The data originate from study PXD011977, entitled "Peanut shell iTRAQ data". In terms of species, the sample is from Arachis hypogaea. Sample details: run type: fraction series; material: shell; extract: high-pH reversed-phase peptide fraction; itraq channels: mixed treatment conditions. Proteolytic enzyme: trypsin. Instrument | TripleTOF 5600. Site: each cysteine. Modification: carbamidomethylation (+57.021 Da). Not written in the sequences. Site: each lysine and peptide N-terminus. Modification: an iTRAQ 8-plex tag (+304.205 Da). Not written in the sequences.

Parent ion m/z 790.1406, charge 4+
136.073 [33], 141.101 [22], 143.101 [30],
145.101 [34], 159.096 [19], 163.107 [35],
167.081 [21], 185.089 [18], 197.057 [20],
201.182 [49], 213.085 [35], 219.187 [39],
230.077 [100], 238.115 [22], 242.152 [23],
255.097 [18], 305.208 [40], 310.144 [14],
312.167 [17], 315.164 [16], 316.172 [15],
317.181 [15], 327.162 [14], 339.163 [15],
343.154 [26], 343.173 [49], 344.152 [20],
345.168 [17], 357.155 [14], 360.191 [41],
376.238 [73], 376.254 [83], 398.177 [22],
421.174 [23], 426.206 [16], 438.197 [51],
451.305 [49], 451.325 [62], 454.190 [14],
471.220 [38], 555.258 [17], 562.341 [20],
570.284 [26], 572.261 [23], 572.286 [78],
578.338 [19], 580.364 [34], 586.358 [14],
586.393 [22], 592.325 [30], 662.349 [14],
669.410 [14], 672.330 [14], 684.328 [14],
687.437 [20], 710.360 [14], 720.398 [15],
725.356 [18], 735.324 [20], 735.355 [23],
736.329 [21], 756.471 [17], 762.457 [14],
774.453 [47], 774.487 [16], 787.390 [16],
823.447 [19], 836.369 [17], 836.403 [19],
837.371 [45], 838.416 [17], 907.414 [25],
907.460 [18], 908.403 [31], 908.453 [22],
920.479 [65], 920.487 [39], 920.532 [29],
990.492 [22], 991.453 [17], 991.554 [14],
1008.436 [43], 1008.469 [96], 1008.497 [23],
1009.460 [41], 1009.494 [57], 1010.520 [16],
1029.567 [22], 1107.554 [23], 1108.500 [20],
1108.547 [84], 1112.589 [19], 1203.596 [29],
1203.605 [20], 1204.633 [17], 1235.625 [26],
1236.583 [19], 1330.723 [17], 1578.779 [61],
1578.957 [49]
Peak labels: {"y(1)+": 451.325, "y(2)+": 580.364, "y(4)+": 823.447, "y(5)+": 920.487, "y(6)+": 991.554, "y(8)+": 1203.605, "b(1)+": 376.254, "b(3)+": 586.393, "b(4)+": 687.437, "b(5)+": 774.453, "b(11)+": 1330.723, "y(2)-H2O+": 562.341, "b(5)-H2O+": 756.471, "Imm-Y": 136.073}
Matches: {"APLTSPSATAESYTSADPDAPNEEK": "90%"}
Bond coverage: 11 of 24
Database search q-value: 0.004
Protein: Protein SLOW GREEN 1 (Ahy_A06g026085, A0A445CJE1)
Measured neutral mass: 3156.533 Da